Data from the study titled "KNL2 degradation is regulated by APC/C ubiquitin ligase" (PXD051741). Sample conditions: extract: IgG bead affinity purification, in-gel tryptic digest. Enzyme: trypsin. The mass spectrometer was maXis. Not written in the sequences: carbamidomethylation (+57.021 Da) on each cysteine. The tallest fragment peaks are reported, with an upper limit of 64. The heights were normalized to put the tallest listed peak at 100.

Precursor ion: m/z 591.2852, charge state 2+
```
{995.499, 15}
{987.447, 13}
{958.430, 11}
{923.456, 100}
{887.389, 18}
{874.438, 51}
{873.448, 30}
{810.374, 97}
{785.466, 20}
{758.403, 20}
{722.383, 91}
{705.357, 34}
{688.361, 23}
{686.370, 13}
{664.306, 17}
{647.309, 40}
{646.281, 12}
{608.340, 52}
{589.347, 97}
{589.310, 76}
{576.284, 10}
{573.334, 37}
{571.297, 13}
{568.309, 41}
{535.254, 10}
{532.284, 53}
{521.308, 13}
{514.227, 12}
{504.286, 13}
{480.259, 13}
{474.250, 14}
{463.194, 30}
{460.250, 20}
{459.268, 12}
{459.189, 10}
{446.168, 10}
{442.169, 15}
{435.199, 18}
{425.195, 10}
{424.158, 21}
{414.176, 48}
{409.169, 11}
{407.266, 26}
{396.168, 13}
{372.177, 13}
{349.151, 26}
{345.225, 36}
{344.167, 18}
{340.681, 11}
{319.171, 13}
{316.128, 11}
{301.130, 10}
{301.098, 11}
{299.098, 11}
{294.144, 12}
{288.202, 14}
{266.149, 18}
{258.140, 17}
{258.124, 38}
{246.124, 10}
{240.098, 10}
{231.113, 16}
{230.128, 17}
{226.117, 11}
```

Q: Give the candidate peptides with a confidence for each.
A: EGSWNSNFLK [99%]

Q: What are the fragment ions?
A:
407.27	y3
442.17	b4-18
504.29	y4-17
521.31	y4
608.34	y5
705.36	y6-17
722.38	y6
995.50	y8

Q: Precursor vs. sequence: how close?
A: Theory gives m/z 591.2829; the error is then +3.9 ppm.